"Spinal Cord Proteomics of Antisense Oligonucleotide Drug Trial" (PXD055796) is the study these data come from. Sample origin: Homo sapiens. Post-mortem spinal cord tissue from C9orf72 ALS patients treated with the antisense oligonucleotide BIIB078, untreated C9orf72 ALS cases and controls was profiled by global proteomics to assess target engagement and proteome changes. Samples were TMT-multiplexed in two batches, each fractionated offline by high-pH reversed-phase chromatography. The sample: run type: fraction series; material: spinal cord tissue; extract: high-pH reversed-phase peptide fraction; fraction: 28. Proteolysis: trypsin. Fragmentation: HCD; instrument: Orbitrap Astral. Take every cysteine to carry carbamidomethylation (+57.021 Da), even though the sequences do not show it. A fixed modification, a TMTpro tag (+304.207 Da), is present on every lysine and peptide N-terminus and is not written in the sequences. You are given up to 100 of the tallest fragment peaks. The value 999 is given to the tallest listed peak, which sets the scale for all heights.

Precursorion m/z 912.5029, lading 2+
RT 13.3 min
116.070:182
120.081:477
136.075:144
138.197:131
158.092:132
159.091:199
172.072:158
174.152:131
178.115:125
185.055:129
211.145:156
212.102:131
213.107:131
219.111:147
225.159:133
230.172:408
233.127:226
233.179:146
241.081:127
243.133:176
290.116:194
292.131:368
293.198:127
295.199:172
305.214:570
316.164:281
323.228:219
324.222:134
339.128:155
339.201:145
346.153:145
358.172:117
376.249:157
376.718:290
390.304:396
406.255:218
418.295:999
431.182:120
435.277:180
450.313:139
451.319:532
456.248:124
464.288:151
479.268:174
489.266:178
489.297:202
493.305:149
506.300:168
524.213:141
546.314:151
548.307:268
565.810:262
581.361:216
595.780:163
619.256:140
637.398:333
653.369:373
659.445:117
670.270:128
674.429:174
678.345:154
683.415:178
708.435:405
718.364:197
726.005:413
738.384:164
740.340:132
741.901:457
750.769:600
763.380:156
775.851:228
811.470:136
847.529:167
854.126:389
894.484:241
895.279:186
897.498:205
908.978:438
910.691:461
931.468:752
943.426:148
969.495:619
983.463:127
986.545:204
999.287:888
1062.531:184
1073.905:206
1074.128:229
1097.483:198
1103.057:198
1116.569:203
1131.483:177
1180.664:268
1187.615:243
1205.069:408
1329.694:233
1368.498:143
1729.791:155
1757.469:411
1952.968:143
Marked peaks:
451.319: y1 +K
637.398: y2 +W
708.435: y3 +A
986.545: y5 +MF
418.295: b1 +L
581.361: b2 +Y
969.495: b5 +QEM
1116.569: b6 +F
1187.615: b7 +A
390.304: a1
120.081: immonium F
136.075: immonium Y
159.091: immonium W
305.214: cleaved tag
Sequences that fit:
1. LYQEMFAWK | secure
Modified residues: only the fixed ones
Chemical formula: C75[13C]14H132N14[15N]4O20S
Error: -1.3 ppm
Backbone bonds with an ion: 7 of 8
Measured neutral mass: 1822.991 Da